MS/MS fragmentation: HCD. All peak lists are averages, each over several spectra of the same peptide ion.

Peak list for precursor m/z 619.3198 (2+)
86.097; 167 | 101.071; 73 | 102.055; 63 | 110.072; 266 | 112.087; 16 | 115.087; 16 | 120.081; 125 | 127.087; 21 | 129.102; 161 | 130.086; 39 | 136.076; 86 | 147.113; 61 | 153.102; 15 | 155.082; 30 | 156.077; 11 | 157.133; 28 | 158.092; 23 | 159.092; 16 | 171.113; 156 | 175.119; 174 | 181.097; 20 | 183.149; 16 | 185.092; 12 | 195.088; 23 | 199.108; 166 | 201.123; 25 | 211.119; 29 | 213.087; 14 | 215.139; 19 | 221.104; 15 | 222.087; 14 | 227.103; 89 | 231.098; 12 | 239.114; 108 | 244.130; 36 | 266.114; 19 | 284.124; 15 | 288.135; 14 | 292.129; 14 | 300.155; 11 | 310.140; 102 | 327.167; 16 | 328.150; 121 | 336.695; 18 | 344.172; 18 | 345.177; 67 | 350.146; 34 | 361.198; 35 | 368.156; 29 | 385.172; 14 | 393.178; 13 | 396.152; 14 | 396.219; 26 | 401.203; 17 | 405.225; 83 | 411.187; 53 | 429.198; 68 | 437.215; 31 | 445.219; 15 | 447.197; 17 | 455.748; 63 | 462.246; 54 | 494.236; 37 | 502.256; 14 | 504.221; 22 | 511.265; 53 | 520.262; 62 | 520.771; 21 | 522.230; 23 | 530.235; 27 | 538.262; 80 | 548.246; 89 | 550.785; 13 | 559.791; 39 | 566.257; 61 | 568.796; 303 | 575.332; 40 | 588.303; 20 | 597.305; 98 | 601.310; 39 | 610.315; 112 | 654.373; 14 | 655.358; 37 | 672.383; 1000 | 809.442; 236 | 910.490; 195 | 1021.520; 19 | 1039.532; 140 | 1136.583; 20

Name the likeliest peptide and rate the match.
TPETHPLTWR (secure, 99%)

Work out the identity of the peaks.
672.383	y5
568.796	y9^2+
110.072	immonium H
809.442	y6
910.490	y7
175.119	y1
86.097	immonium L/I
199.108	b2
171.113	a2
1039.532	y8
328.150	b3
610.315	precursor-H2O^2+
239.114	int. TH
310.140	b3-H2O
227.103	int. PE
548.246	b5-H2O
405.225	y6^2+
538.262	a5
429.198	b4
102.055	immonium E
455.748	y7^2+
566.257	b5
462.246	y3
411.187	b4-H2O
511.265	y8-H2O^2+
575.332	y4
559.791	y9-H2O^2+
655.358	y5-NH3
361.198	y2
350.146	int. ETH-H2O
211.119	int. TH-CO
368.156	int. ETH
396.219	y6-H2O^2+
158.092	y1-NH3
1136.583	y9
181.097	b2-H2O
215.139	int. LT
1021.520	y8-H2O
344.172	y2-NH3
336.695	y5^2+
401.203	a4
112.087	immonium R-NH3
159.092	immonium W
445.219	y3-NH3
221.104	int. TH-H2O
213.087	int. ET-H2O
654.373	y5-H2O
288.135	int. TW
231.098	int. ET
300.155	a3